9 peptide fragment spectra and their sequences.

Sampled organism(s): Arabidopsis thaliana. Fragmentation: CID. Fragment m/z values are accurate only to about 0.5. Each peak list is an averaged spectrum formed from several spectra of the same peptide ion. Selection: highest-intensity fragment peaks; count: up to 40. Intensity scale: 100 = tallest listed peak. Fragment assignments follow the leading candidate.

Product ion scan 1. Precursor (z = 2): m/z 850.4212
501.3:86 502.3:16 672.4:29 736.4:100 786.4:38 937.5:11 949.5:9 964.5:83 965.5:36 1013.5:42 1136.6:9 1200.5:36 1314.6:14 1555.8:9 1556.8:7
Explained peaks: [(736.4, "y6"), (1013.5, "y8 +YN"), (1314.6, "y10 +DW"), (501.3, "b3 +[iTRAQ4plex]-LQD"), (964.5, "b6 +WYN"), (502.3, "b3 13C"), (965.5, "b6 13C")]
First choice: [iTRAQ4plex]-LQDWYNPGSM[Oxidation]GK[iTRAQ4plex] (0.90)
PTMs: an iTRAQ 4-plex tag on the N-terminus, oxidation on M10 and an iTRAQ 4-plex tag on K12 | Theoretical neutral mass: 1698.8279 Da | Organism: Arabidopsis thaliana | Order not shown by the fragments: L1-Q2, Y5-N6, P7-K12

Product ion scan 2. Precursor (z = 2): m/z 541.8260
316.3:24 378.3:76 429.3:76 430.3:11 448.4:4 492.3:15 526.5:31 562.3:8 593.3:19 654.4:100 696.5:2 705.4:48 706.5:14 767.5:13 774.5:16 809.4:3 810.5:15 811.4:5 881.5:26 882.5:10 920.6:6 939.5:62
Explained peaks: [(378.3, "y2 +SK[iTRAQ4plex]"), (654.4, "y4 +YL"), (767.5, "y5 +L"), (881.5, "y7 +GG"), (316.3, "b3 +[iTRAQ4plex]-GGG"), (429.3, "b4 +L"), (705.4, "b6 +YL"), (774.5, "b7-H2O"), (430.3, "b4 13C"), (706.5, "b6 13C"), (882.5, "y7 13C")]
First choice: [iTRAQ4plex]-GGGLYLSK[iTRAQ4plex] (0.98)
PTMs: an iTRAQ 4-plex tag on the N-terminus and an iTRAQ 4-plex tag on K8 | Theoretical neutral mass: 1081.6375 Da | Organism: Arabidopsis thaliana | Order not shown by the fragments: Y5-L6, S7-K8

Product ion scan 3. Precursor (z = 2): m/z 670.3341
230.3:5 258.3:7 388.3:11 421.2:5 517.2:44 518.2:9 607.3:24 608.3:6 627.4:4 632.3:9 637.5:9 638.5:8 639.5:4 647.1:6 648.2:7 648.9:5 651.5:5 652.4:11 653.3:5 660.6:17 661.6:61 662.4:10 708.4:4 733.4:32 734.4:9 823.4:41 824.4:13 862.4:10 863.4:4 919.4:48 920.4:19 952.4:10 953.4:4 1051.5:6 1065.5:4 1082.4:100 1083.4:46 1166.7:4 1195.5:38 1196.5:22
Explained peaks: [(388.3, "y3 +VNR"), (517.2, "y4 +E"), (632.3, "y5 +D"), (733.4, "y6 +T"), (862.4, "y7 +E"), (919.4, "y8 +G"), (1082.4, "y9 +Y"), (258.3, "b1 +[iTRAQ4plex]-I"), (421.2, "b2 +Y"), (607.3, "b4 +GE"), (708.4, "b5 +T"), (823.4, "b6 +D"), (952.4, "b7 +E"), (1051.5, "b8 +V"), (1065.5, "y9-NH3"), (230.3, "a1"), (661.6, "parent-H2O^2"), (518.2, "y4 13C"), (608.3, "b4 13C"), (734.4, "y6 13C"), (824.4, "b6 13C"), (863.4, "y7 13C"), (920.4, "y8 13C"), (953.4, "b7 13C"), (1083.4, "y9 13C")]
First choice: [iTRAQ4plex]-IYGETDEVNR (0.99)
PTMs: an iTRAQ 4-plex tag on the N-terminus | Theoretical neutral mass: 1338.6537 Da | Organism: Arabidopsis thaliana | Order not shown by the fragments: N9-R10

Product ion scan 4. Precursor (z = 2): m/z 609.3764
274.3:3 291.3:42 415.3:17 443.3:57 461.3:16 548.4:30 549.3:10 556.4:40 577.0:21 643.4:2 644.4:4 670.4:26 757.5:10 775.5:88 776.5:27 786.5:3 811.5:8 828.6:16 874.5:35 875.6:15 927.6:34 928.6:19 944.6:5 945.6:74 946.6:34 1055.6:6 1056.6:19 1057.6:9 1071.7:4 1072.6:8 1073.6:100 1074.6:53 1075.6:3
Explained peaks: [(291.3, "y1 +K[iTRAQ4plex]"), (461.3, "y3 +AV"), (548.4, "y4 +S"), (775.5, "y6 +LN"), (874.5, "y7 +V"), (945.6, "y8 +A"), (443.3, "b3 +[iTRAQ4plex]-QAV"), (556.4, "b4 +L"), (670.4, "b5 +N"), (828.6, "b7 +SA"), (927.6, "b8 +V"), (274.3, "y1-NH3"), (644.4, "y5-H2O"), (811.5, "b7-NH3"), (415.3, "a3"), (757.5, "b6 or y6-H2O"), (549.3, "y4 13C"), (776.5, "y6 13C"), (875.6, "y7 13C"), (946.6, "y8 13C")]
First choice: [iTRAQ4plex]-QAVLNSAVK[iTRAQ4plex] (0.99)
PTMs: an iTRAQ 4-plex tag on the N-terminus and an iTRAQ 4-plex tag on K9 | Theoretical neutral mass: 1216.7383 Da | Organism: Arabidopsis thaliana | Order not shown by the fragments: none

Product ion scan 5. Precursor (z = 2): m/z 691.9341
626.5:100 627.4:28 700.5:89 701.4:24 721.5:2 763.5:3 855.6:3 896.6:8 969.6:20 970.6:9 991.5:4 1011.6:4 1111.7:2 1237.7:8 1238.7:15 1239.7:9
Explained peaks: [(700.5, "y6"), (969.6, "y9 +LVG"), (626.5, "b5"), (763.5, "b7-NH3"), (627.4, "b5 13C"), (701.4, "y6 13C"), (970.6, "y9 13C")]
First choice: [iTRAQ4plex]-GVLLVGPPGTGK[iTRAQ4plex] (0.90)
PTMs: an iTRAQ 4-plex tag on the N-terminus and an iTRAQ 4-plex tag on K12 | Theoretical neutral mass: 1381.8537 Da | Order not shown by the fragments: G1-L3, L4-V5, P7-K12

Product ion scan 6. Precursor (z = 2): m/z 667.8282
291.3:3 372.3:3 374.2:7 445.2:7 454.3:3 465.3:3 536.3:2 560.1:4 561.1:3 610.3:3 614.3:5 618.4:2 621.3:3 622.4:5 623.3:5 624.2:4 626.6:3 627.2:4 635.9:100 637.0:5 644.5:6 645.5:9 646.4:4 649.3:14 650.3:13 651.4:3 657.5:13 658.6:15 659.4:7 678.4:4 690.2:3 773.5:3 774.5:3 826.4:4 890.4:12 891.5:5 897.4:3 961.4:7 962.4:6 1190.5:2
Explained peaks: [(678.4, "y6"), (890.4, "y8 +PD"), (961.4, "y9 +A"), (374.2, "b2 +[iTRAQ4plex]-ND"), (445.2, "b3 +A"), (657.5, "b5 +PD"), (658.6, "parent-H2O^2"), (891.5, "y8 13C")]
First choice: [iTRAQ4plex]-NDAPDTAIAM[Oxidation]R (0.90)
PTMs: an iTRAQ 4-plex tag on the N-terminus and oxidation on M10 | Theoretical neutral mass: 1333.6418 Da | Organism: Arabidopsis thaliana | Order not shown by the fragments: N1-D2, P4-D5, T6-R11

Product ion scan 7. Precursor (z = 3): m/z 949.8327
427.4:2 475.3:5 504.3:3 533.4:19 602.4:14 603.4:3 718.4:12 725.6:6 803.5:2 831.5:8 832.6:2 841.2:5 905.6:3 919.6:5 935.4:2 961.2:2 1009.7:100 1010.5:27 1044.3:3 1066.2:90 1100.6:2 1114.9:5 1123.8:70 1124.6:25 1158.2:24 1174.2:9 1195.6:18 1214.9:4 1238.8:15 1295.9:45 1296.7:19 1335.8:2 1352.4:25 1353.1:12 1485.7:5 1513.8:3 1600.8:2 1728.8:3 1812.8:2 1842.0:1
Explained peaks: [(533.4, "y3 +IEK[iTRAQ4plex]"), (919.6, "y7"), (725.6, "y11^2"), (961.2, "y16^2"), (1009.7, "y17^2 +P"), (1066.2, "y18^2 +L"), (1123.8, "y19^2 +D"), (1238.8, "y21^2 +MV"), (1295.9, "y22^2 +N"), (602.4, "b4"), (1513.8, "b13"), (1044.3, "b18^2"), (1158.2, "b20^2 +ID"), (1214.9, "b21^2 +I"), (831.5, "y13-H2O^2"), (475.3, "a3"), (603.4, "b4 13C")]
First choice: [iTRAQ4plex]-INMVDLPLGATEDRVC[Carbamidomethyl]GTIDIEK[iTRAQ4plex] (0.99)
PTMs: an iTRAQ 4-plex tag on the N-terminus, carbamidomethylation on C16 and an iTRAQ 4-plex tag on K23 | Theoretical neutral mass: 2846.4762 Da | Order not shown by the fragments: M3-V4, L8-E12, R14-C16, G17-T18, I19-D20, E22-K23

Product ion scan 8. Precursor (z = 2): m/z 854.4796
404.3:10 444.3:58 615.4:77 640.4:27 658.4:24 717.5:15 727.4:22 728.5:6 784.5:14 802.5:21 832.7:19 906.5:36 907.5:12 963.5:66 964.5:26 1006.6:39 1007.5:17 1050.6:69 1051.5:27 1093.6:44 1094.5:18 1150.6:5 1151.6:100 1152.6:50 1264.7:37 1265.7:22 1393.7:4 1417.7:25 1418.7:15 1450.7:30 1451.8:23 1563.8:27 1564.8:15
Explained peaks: [(404.3, "y2 +LK[iTRAQ4plex]"), (615.4, "y4 +PN"), (906.5, "y7 +GFS"), (963.5, "y8 +G"), (1050.6, "y9 +S"), (1151.6, "y10 +T"), (1264.7, "y11 +I"), (1393.7, "y12 +E"), (1450.7, "y13 +G"), (444.3, "b3 +[iTRAQ4plex]-IGE"), (658.4, "b5 +IT"), (802.5, "b7 +SG"), (1006.6, "b9 +GF"), (1093.6, "b10 +S"), (1417.7, "b13 +PNL"), (640.4, "b5-H2O"), (727.4, "b6-H2O"), (784.5, "b7-H2O"), (717.5, "a6"), (728.5, "b6-H2O 13C"), (907.5, "y7 13C"), (964.5, "y8 13C"), (1007.5, "b9 13C"), (1051.5, "y9 13C"), (1094.5, "b10 13C"), (1152.6, "y10 13C"), (1265.7, "y11 13C"), (1418.7, "b13 13C"), (1451.8, "y13 13C")]
First choice: [iTRAQ4plex]-IGEITSGGFSPNLK[iTRAQ4plex] (0.99)
PTMs: an iTRAQ 4-plex tag on the N-terminus and an iTRAQ 4-plex tag on K14 | Theoretical neutral mass: 1706.9447 Da | Organism: Arabidopsis thaliana | Order not shown by the fragments: G8-F9, P11-N12

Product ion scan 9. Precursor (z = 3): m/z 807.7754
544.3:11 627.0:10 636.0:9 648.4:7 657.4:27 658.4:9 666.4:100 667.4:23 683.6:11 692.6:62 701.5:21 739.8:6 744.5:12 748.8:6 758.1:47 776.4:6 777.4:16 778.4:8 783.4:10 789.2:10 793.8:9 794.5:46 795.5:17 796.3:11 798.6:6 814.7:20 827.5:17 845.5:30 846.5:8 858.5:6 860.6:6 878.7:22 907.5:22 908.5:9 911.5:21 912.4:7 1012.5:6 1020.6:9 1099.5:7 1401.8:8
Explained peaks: [(666.4, "y4"), (794.5, "y5 +Q"), (907.5, "y6 +L"), (1020.6, "y7 +L"), (789.2, "y13^2"), (544.3, "b4"), (657.4, "b5 +I"), (744.5, "b6 +S"), (845.5, "b7 +T"), (1401.8, "b13"), (701.5, "b13^2"), (758.1, "b14^2 +L"), (814.7, "b15^2 +L"), (878.7, "b16^2 +Q"), (648.4, "y4-H2O"), (776.4, "y5-H2O"), (777.4, "y5-NH3"), (827.5, "b7-H2O"), (636.0, "b12-H2O^2"), (692.6, "b13-H2O^2"), (658.4, "b5 13C"), (667.4, "y4 13C"), (778.4, "y5-NH3 13C"), (795.5, "y5 13C"), (846.5, "b7 13C"), (908.5, "y6 13C")]
First choice: [iTRAQ4plex]-SIAQISTPDGSSLLLQPYDK[iTRAQ4plex] (0.90)
PTMs: an iTRAQ 4-plex tag on the N-terminus and an iTRAQ 4-plex tag on K20 | Theoretical neutral mass: 2420.3042 Da | Organism: Arabidopsis thaliana | Order not shown by the fragments: S1-Q4, P8-L13, P17-K20